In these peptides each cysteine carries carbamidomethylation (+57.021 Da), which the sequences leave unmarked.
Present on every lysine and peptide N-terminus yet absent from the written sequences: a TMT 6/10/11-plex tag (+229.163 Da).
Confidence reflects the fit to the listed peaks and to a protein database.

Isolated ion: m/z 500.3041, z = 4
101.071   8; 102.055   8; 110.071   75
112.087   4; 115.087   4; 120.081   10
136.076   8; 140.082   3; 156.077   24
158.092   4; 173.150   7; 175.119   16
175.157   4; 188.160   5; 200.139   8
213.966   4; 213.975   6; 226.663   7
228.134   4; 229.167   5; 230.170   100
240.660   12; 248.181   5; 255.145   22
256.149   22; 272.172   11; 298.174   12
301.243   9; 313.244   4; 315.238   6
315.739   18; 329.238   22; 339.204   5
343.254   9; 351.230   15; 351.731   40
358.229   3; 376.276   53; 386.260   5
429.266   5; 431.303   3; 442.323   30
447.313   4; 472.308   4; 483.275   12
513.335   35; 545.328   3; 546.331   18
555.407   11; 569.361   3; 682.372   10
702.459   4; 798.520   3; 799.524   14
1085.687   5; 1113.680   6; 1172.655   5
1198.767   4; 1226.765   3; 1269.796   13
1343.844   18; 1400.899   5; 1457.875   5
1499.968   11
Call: VLLQGKGDSEHK
Assignment confidence: very strong, 99%
Other contenders: none in contention
Modifications: only the fixed ones; Chemical formula: C80[13C]12H155N20[15N]3O25; Calculated monoisotopic mass: 1997.1878 Da; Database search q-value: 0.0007; Protein match: Myosin-9 (MYH9, P35579); Organism: Homo sapiens
Peak annotations:
mz,ion
230.17,intact tag
110.07,immonium H
376.28,y1
513.34,y2
442.32,b2
329.24,b1
1269.80,b8
555.41,b3
301.24,a1
101.07,immonium Q
102.06,immonium E
472.31,internal GKG

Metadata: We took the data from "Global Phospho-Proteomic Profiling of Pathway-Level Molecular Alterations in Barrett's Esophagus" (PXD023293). Sample origin: Homo sapiens. Sample details: material: esophageal biopsy; multiplexed: Barrett's esophagus, paired adjacent normal and non-Barrett's control biopsies. The digestion used trypsin. The instrument used was Q Exactive HF-X. These are deconvoluted peaks, so an ion of higher charge, the precursor included, can appear at its 1+ m/z.